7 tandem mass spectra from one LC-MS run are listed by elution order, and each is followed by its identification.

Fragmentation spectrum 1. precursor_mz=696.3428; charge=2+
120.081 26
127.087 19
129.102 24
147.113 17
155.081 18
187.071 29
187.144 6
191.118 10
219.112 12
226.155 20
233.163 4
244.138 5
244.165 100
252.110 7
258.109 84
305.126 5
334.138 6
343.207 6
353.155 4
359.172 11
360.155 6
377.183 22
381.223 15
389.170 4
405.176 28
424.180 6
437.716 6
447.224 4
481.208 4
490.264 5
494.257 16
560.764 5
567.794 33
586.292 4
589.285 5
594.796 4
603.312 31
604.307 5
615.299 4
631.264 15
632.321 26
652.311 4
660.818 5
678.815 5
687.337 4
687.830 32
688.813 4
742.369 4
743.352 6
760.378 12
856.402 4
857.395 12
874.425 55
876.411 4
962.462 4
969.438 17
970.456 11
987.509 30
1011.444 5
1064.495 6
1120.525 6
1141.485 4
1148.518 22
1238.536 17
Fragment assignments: 120.081: imm. F; 129.102: y1-H2O+; 147.113: y1+; 187.071: b2+; 191.118: internal AF-CO; 219.112: internal AF; 226.155: y2-H2O+; 244.165: y2+; 252.110: internal HN; 258.109: b3+; 334.138: internal DAF; 377.183: a4+; 381.223: y3+; 389.170: internal HNH; 405.176: b4+; 437.716: y7++; 447.224: internal DAFL; 494.257: y8++; 567.794: y9++; 594.796: y10-NH3++; 603.312: y10++; 615.299: y5-NH3+; 632.321: y5+; 652.311: y11-NH3++; 660.818: y11++; 687.337: precursor-H2O++; 687.830: precursor-NH3++; 743.352: y6-NH3+; 760.378: y6+; 857.395: y7-NH3+; 874.425: y7+; 987.509: y8+; 1120.525: a10+; 1148.518: b10+
Best match: ADAFLNQHNHPK
Assignment confidence: 0.99
Competing matches: n/a

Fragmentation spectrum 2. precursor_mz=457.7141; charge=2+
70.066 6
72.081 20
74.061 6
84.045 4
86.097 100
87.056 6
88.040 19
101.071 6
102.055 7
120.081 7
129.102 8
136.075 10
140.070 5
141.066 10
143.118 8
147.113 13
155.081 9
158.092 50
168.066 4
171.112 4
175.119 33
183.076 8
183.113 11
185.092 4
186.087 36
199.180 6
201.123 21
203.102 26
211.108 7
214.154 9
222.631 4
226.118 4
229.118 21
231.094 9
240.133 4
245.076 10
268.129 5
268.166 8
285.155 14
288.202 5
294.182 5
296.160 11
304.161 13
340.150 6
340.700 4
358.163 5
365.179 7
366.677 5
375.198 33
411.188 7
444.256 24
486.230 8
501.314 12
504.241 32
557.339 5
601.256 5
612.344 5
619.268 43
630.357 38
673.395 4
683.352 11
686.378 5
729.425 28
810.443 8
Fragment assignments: 84.045: a1+; 86.097: imm. L/I; 88.040: imm. D; 101.071: imm. Q; 102.055: imm. E; 155.081: a2+; 158.092: y1-NH3+; 175.119: y1+; 183.076: b2+; 201.123: internal LD-CO; 229.118: internal LD; 245.076: internal DE; 268.166: a3+; 296.160: b3+; 304.161: y2+; 358.163: y6-NH3++; 366.677: y6++; 375.198: y3+; 411.188: b4+; 486.230: y4-H2O+; 504.241: y4+; 601.256: y5-H2O+; 619.268: y5+
Best match: (-17.03)-QALDEAER
Assignment confidence: 0.99
Competing matches: n/a
Another precursor seems to contribute: NAVENVLR/2 at m/z 457.76, with 186.087: b2+; 285.155: b3+; 288.202: y2+; 501.314: y4+; 630.357: y5+; 729.425: y6+

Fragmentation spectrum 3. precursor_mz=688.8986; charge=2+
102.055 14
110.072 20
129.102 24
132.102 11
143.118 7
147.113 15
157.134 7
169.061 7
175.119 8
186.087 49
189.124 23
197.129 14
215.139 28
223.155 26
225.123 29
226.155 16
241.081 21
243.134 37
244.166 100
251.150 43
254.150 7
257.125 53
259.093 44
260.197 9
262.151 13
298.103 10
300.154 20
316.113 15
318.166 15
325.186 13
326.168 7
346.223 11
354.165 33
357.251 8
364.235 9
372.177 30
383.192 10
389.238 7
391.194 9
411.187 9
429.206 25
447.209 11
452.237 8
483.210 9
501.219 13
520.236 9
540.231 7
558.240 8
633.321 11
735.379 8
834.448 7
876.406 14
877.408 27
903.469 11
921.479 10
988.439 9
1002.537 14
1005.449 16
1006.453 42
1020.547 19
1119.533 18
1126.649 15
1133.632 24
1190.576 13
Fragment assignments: 110.072: imm. H; 129.102: y1-H2O+; 147.113: y1+; 223.155: a2+; 226.155: y2-H2O+; 244.166: y2+; 251.150: b2+; 346.223: b3-H2O+; 357.251: y3+; 364.235: b3+; 452.237: b8-H2O++; 735.379: b6+; 834.448: b7+; 903.469: b8-H2O+; 921.479: b8+; 1002.537: b9-H2O+; 1020.547: b9+; 1126.649: y10+; 1133.632: b10+
Best match: HLIQQDVSVIPK
Assignment confidence: 0.99
Competing matches: n/a

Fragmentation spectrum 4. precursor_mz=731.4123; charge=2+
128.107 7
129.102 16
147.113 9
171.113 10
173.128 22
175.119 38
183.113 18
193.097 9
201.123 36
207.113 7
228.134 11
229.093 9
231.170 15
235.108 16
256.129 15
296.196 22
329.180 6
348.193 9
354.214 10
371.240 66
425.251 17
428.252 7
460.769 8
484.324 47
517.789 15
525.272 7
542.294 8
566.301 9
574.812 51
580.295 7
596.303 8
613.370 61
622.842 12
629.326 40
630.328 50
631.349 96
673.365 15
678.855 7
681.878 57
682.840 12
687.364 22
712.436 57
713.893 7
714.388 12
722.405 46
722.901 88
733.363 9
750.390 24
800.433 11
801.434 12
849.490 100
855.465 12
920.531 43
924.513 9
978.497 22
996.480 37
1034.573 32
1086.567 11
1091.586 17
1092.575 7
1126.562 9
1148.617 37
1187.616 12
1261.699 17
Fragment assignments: 173.128: a2+; 175.119: y1+; 183.113: b2-H2O+; 201.123: b2+; 228.134: internal LN; 229.093: internal NN; 296.196: b3-H2O+; 329.180: internal TLN; 354.214: y3-NH3+; 371.240: y3+; 425.251: y7++; 428.252: b4+; 460.769: y8++; 484.324: y4+; 517.789: y9++; 525.272: b5-NH3+; 542.294: b5+; 566.301: y10-NH3++; 574.812: y10++; 596.303: b6-NH3+; 613.370: y5+; 622.842: y11-NH3++; 631.349: y11++; 673.365: y12-NH3++; 681.878: y12++; 712.436: y6+; 722.405: precursor-H2O++; 722.901: precursor-NH3++; 733.363: b7-NH3+; 750.390: b7+; 849.490: y7+; 920.531: y8+; 978.497: b9+; 1034.573: y9+; 1091.586: b10+; 1148.617: y10+; 1261.699: y11+
Best match: VTLNNAHVELPVR
Assignment confidence: 0.99
Competing matches: n/a

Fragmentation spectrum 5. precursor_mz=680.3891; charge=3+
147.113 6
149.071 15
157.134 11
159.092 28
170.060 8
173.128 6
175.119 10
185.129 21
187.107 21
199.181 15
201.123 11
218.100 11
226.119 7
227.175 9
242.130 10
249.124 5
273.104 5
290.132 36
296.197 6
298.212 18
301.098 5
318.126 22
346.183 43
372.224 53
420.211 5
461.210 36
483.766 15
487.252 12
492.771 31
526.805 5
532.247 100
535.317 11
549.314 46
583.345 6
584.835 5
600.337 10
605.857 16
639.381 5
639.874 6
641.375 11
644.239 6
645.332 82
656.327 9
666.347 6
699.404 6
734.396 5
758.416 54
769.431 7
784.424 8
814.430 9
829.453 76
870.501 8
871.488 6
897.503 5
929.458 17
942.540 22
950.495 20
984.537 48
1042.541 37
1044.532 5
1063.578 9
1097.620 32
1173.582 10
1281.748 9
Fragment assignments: 157.134: internal LA-CO; 173.128: a2+; 175.119: y1+; 185.129: internal LA; 199.181: internal LL-CO; 201.123: b2+; 227.175: internal LL; 296.197: b3-H2O+; 298.212: internal LLA; 346.183: y3+; 461.210: y4+; 483.766: b9-H2O++; 492.771: b9++; 532.247: y5+; 549.314: b10++; 605.857: b11++; 641.375: b12++; 645.332: y6+; 656.327: internal PETTNL; 758.416: y7+; 829.453: y8+; 870.501: b8+; 942.540: y9+; 984.537: b9+; 1097.620: b10+; 1281.748: b12+
Best match: ISLKPETTNLLALLADNGR
Assignment confidence: 0.99
Competing matches: n/a

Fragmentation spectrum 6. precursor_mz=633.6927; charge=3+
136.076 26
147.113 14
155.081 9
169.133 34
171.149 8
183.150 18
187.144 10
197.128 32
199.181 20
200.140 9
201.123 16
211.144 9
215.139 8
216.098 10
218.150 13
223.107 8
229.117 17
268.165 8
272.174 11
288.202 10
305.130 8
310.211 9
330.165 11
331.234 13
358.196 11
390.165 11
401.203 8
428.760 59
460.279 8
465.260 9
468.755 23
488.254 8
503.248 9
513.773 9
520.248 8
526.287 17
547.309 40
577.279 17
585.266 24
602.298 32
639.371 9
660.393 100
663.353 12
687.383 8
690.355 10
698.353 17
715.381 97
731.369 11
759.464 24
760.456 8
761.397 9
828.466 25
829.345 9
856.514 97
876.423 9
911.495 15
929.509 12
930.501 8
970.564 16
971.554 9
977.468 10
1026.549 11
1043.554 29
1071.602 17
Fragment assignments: 147.113: y1+; 169.133: internal PV-CO; 187.144: internal LT-CO; 197.128: internal PV; 200.140: y2-H2O+; 201.123: y2-NH3+; 215.139: internal LT; 216.098: internal TN; 218.150: y2+; 229.117: internal DL; 310.211: internal PVI; 330.165: internal ISE; 331.234: y3+; 358.196: b6++; 401.203: internal SEIA; 428.760: y8++; 460.279: y4+; 465.260: b8++; 488.254: b4+; 513.773: b9-NH3++; 526.287: internal PVISE; 547.309: y5+; 585.266: b5-NH3+; 602.298: b5+; 639.371: internal PVISEI; 660.393: y6+; 687.383: a6+; 698.353: b6-NH3+; 715.381: b6+; 759.464: y7+; 828.466: b7+; 856.514: y8+; 911.495: b8-H2O+; 929.509: b8+; 970.564: y9+; 1043.554: b9+; 1071.602: y10+
Best match: KDLMNILTNPVISEIAK
Assignment confidence: 0.99
Competing matches: n/a

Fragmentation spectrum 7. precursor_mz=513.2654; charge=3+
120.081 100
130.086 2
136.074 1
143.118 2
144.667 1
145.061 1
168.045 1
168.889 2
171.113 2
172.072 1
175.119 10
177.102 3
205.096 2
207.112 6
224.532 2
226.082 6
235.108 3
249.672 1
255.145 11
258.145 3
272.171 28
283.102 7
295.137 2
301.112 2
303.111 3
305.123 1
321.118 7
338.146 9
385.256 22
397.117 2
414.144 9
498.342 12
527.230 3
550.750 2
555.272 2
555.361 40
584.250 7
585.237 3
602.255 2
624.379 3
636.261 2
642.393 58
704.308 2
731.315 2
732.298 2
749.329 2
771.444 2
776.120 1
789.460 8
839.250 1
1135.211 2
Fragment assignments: 120.081: imm. F; 143.118: internal LG-CO; 145.061: internal SG; 171.113: internal LG; 172.072: internal NG; 175.119: y1+; 177.102: internal GF-CO; 205.096: internal GF; 207.112: internal FS-CO; 226.082: b2-H2O+; 235.108: internal FS; 249.672: y4++; 255.145: y2-NH3+; 258.145: internal SGL; 272.171: y2+; 283.102: b3-H2O+; 301.112: b3+; 303.111: internal NGM; 385.256: y3+; 414.144: b4-H2O+; 498.342: y4+; 527.230: b5-H2O+; 555.361: y5+; 584.250: b6-H2O+; 585.237: b6-NH3+; 602.255: b6+; 624.379: y6-H2O+; 642.393: y6+; 731.315: b7-H2O+; 732.298: b7-NH3+; 749.329: b7+; 771.444: y7-H2O+; 789.460: y7+
Best match: ENGMLGFFSGLIPR
Assignment confidence: 0.99
Competing matches: n/a

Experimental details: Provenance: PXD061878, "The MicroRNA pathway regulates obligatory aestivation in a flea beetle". Sample source (organism): Psylliodes chrysocephalus. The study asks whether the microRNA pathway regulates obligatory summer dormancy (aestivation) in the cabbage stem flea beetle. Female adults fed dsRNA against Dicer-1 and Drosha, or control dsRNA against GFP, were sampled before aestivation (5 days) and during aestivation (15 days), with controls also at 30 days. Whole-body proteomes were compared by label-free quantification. Sample details: material: whole body, adult females (pool of 4). Digest: trypsin. For these measurements the instrument was Q Exactive and fragmentation was done by HCD.